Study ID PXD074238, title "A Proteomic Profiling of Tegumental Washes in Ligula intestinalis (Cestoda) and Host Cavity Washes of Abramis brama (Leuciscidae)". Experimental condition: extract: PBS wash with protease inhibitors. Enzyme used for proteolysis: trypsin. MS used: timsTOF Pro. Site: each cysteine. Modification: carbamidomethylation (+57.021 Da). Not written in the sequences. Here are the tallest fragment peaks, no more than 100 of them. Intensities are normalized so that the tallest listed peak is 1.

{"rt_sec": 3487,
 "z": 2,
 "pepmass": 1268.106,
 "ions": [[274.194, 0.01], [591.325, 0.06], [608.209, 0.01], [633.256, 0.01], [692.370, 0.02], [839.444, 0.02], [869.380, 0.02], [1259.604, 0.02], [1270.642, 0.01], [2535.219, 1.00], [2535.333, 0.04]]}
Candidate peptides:
- VDMTGEVHNLITEQEFTPGVYR [60%]
Observed mass: 2534.197 Da
Assignments:
  2535.22 parent
  591.33 y5
  692.37 y6
  839.44 y7
  869.38 b8
  1259.60 parent-NH3++
  633.26 b6